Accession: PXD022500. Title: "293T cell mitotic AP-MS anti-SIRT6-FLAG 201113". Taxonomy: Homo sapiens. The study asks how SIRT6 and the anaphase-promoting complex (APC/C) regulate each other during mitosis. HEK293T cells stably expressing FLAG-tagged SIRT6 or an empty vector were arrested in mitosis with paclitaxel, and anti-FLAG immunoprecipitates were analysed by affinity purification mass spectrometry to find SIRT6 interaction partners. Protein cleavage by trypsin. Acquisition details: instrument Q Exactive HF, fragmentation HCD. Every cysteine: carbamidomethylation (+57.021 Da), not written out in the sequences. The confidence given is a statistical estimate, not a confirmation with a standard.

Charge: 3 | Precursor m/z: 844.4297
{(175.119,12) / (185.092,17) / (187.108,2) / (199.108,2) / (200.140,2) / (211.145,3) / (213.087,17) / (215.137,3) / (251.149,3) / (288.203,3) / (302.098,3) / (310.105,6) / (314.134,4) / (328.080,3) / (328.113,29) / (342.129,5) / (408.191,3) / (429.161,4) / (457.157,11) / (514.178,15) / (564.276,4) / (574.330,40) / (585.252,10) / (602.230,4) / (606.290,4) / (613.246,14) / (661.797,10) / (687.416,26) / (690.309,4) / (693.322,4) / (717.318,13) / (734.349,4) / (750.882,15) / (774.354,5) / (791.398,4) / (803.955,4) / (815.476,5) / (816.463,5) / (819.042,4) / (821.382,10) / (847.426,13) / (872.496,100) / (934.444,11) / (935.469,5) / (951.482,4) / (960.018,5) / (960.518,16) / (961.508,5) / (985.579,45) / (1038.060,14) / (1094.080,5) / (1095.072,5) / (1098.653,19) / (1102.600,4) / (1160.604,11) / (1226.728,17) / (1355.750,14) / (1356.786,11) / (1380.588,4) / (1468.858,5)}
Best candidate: DPDEGVSPEHLEQLLGQLGQTLR (confident, 99%)
Mods: none
Error: +0.4 ppm
Bond coverage: 16 of 22
From protein: Codanin-1 (CDAN1, Q8IWY9)
Position in protein: 1043-1065
Stretches of unproven order: D1-P2, S7-H10, G19-T21
Peak assignments: y(1) = 175.119; a(2) = 185.092; internal VS = 187.108; b(2) = 213.087; internal TL = 215.137; internal HL = 251.149; y(2) = 288.203; internal DEG = 302.098; b(3)-H2O = 310.105; internal SPE = 314.134; b(3) = 328.113; internal PDE = 342.129; a(4) = 429.161; b(4) = 457.157; b(5) = 514.178; y(5) = 574.330; a(6) = 585.252; internal PEHLE = 606.290; b(6) = 613.246; y(6) = 687.416; b(13)^2+ = 717.318; internal PEHLEQ = 734.349; y(7) = 815.476; b(15)-H2O^2+ = 821.382; y(8) = 872.496; y(17)^2+ = 960.018; y(9) = 985.579; y(19)^2+ = 1038.060; y(20)-NH3^2+ = 1094.080; y(10) = 1098.653; y(20)^2+ = 1102.600; y(11) = 1226.728; y(12) = 1355.750; y(13) = 1468.858